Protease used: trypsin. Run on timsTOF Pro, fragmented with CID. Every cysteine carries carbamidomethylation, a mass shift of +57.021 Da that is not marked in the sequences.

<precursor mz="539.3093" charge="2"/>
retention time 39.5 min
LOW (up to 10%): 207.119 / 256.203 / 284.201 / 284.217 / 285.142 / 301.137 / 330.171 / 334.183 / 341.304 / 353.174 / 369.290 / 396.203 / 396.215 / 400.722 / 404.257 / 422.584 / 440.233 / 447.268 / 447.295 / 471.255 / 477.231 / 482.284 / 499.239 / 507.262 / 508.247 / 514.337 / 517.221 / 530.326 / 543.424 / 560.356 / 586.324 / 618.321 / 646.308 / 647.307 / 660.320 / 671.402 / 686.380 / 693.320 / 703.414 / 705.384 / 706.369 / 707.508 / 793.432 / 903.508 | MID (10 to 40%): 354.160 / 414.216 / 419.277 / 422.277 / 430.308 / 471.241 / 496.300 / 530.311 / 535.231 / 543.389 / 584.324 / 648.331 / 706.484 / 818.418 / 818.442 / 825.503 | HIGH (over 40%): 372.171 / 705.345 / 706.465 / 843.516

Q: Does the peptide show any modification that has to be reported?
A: No, none to report.

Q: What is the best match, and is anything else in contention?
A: SFHYIGLLK
Confidence: 0.99

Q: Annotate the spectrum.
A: 430.31 y4 | 543.39 y5 | 706.47 y6 | 843.52 y7 | 372.17 b3 | 535.23 b4 | 648.33 b5 | 705.35 b6 | 353.17 b6++ | 818.42 b7 | 354.16 b3-H2O | 517.22 b4-H2O | 530.31 prec-H2O++ | 284.20 int IGL | 414.22 int HYI | 471.24 int HYIG

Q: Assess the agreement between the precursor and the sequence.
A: The theoretical m/z is 539.3082, which gives an error of +2.0 ppm.

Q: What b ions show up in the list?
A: b3, b4, b5, b6 and b7.